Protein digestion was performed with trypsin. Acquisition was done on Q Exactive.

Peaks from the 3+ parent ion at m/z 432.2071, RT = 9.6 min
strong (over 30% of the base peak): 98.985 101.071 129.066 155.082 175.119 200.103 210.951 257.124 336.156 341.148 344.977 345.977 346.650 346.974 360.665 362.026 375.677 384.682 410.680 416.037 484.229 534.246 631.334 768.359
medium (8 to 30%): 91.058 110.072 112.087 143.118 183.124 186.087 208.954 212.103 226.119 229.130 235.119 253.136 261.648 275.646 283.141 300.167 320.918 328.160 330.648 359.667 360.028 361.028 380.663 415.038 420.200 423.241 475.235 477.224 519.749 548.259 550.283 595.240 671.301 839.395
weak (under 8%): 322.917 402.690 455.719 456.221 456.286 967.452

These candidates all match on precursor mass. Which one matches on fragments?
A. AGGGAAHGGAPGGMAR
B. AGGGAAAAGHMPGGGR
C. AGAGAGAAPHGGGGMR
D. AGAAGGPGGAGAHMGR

C, i.e. AGAGAGAAPHGGGGMR. Matched fragment ions of the b and y series: 5 for A, 9 for B, 19 for C and 8 for D.

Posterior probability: 99%
Assignments: a2 101.071, immonium H 110.072, immonium R-NH3 112.087, b2 129.066, y1 175.119, int. GAG 186.087, b3 200.103, a4 229.130, b4 257.124, a5 300.167, b5 328.160, y7(2+) 336.156, y8(2+) 384.682, y4 420.200, y10(2+) 455.719, b7 456.221, y5 477.224, y11(2+) 484.229, y12(2+) 519.749, y6 534.246, y13(2+) 548.259, y7 671.301, y8 768.359, y9 839.395, y11 967.452